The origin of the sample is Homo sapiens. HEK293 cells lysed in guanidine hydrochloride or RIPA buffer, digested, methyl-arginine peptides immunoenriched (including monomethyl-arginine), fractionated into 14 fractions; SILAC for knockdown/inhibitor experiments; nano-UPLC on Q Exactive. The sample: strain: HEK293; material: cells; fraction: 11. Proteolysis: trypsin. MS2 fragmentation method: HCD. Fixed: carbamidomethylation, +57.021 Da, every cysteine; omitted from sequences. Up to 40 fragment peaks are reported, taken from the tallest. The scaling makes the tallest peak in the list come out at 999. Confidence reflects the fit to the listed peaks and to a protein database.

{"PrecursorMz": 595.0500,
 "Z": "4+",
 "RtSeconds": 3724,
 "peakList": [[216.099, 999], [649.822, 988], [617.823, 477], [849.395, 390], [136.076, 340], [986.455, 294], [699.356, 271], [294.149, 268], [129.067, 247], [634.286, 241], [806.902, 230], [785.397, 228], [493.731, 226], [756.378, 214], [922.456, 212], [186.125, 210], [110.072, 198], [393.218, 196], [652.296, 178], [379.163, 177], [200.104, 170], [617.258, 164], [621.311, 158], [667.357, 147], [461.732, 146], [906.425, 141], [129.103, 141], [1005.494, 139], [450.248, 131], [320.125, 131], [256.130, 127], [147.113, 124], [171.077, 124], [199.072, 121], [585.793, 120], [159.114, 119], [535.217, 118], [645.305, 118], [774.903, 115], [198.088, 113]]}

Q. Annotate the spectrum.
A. 147.113 y1 +K | 294.149 y2 +M[Oxidation] | 393.218 y3 +V | 645.305 y5 +HD | 849.395 y7 +GF | 986.455 y8 +H | 493.731 y8^2+ | 585.793 y10^2+ +AL | 621.311 y11^2+ +A | 649.822 y12^2+ +G | 699.356 y13^2+ +V | 756.378 y14^2+ +N | 806.902 y15^2+ +T | 216.099 b2 +TN | 379.163 b3 +Y | 652.296 b6 +SSV | 129.103 y1-H2O | 785.397 y7-CH4SO | 922.456 y8-CH4SO | 461.732 y8-CH4SO^2+ | 617.823 y12-CH4SO^2+ | 667.357 y13-CH4SO^2+ | 774.903 y15-CH4SO^2+ | 198.088 b2-H2O | 199.072 b2-NH3 | 535.217 b5-H2O | 634.286 b6-H2O | 129.067 internal GA | 200.104 internal GAA | 110.072 immonium H | 136.076 immonium Y

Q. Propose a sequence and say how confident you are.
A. TNYSSVLTNVGAALHGFHDVM[Oxidation]K
Assignment confidence: very strong

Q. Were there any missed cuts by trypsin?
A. Zero missed sites.

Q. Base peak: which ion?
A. What appears at m/z 216.099 is b2, namely the first 2 residues (TN), charge 1+.

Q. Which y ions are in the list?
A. y1, y2, y3, y5, y7, y8, y10, y11, y12, y13, y14 and y15.

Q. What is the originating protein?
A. Protein phosphatase 1 regulatory subunit 21 (PPP1R21, Q6ZMI0), residues 418 to 439.